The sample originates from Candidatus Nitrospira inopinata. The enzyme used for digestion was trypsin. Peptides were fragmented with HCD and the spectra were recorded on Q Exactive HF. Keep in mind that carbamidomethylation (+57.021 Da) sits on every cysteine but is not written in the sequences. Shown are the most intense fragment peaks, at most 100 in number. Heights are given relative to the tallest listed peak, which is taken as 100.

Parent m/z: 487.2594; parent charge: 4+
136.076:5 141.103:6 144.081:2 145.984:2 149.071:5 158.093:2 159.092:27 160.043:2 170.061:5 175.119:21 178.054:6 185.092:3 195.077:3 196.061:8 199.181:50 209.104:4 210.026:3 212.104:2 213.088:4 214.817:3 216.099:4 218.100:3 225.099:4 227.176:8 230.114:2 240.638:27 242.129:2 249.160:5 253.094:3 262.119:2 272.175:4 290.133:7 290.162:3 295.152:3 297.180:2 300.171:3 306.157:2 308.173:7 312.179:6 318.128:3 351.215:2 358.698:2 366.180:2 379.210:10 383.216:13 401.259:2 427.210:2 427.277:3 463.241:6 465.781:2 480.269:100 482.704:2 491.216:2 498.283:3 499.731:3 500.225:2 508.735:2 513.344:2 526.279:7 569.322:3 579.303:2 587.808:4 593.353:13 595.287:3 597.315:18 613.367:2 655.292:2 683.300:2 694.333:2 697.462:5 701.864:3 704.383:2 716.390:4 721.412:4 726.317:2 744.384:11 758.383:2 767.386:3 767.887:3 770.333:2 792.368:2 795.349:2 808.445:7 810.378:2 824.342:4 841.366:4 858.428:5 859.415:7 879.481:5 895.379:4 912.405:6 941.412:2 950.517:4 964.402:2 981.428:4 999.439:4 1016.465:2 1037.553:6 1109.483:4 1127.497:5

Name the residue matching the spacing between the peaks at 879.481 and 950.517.
Gap of 71.036 observed, consistent with residue mass 71.037 for alanine (A).

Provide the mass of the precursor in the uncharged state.
1945.008 Da, found by subtracting 1.00728 from the m/z and multiplying the difference by 4.

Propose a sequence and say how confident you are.
LIWMLDHSAASQLPAHR - 99%

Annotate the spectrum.
158.093: y1-NH3
159.092: immonium W
175.119: y1
199.181: a2
209.104: internal AH
212.104: internal SAA-H2O
216.099: internal SQ
225.099: internal HS
227.176: b2
230.114: internal SAA
240.638: y4++
253.094: internal DH
272.175: internal IW-CO
290.133: internal WM-CO
295.152: y2-NH3
297.180: y5++
300.171: internal IW
306.157: internal PAH
312.179: y2
318.128: internal WM
366.180: internal LDH
383.216: y3
463.241: y4-NH3
480.269: y4
587.808: y11++
593.353: y5
701.864: y13++
704.383: y6-NH3
721.412: y6
758.383: y14-H2O++
767.386: y14++
767.887: y14++ isotope
808.445: y7
879.481: y8
950.517: y9
1037.553: y10

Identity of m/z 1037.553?
m/z 1037.553 corresponds to y10, i.e. the last 10 residues (SAASQLPAHR), charge 1+.

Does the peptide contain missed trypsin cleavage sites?
No, none.